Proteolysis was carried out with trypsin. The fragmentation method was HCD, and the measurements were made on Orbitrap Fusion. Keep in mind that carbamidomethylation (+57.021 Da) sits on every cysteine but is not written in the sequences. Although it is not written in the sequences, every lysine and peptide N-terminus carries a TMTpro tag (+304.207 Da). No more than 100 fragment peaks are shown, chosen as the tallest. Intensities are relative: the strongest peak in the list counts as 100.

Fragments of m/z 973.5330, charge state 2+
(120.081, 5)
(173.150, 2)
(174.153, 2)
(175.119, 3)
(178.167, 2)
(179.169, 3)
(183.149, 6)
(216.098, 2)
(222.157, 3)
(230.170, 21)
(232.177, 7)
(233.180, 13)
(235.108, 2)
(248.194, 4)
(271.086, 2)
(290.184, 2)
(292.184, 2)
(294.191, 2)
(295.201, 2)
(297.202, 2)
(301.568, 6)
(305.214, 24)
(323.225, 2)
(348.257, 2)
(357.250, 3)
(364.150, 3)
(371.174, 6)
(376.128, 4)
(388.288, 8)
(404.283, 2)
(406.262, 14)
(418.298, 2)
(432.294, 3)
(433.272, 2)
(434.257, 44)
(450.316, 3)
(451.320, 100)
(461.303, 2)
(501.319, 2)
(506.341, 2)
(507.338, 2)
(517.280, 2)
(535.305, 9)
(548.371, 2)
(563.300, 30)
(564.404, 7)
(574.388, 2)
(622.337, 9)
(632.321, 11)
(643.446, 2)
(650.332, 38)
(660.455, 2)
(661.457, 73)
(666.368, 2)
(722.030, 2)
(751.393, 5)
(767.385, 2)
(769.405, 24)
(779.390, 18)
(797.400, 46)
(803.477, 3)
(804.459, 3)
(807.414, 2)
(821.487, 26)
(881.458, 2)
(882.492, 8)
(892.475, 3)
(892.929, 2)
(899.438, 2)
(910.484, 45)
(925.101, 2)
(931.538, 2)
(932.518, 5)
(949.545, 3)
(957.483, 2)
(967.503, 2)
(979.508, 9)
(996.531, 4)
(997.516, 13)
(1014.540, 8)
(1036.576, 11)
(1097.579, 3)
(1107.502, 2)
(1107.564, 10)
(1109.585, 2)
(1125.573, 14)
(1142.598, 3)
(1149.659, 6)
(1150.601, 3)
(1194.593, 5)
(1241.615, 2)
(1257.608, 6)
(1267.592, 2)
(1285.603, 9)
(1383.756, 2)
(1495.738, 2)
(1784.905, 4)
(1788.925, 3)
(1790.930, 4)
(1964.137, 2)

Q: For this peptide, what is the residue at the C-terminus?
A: Lysine, i.e. K.

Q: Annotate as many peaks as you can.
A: Imm-F at 120.081, SQ internal at 216.098, SF internal at 235.108, intact tag at 305.214, ESF internal at 364.150, CPI internal at 371.174, SQC internal at 376.128, a1 at 406.262, b1 at 434.257, y1 at 451.320, a2 at 535.305, b2 at 563.300, y2 at 564.404, a3 at 622.337, b3-H2O at 632.321, y3-H2O at 643.446, b3 at 650.332, y3 at 661.457, a4 at 769.405, b4-H2O at 779.390, b4 at 797.400, y4-H2O at 803.477, y4-NH3 at 804.459, y4 at 821.487, a5 at 882.492, b5-H2O at 892.475, b5 at 910.484, y5-NH3 at 932.518, y5 at 949.545, b6-H2O at 979.508, b6 at 997.516, y6 at 1036.576, a7 at 1097.579, b7-H2O at 1107.564, b7 at 1125.573, y7 at 1149.659, a8 at 1257.608, b8-H2O at 1267.592, b8 at 1285.603, y9 at 1383.756, b10 at 1495.738

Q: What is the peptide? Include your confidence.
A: {"EESFLSQCPIK": "secure"}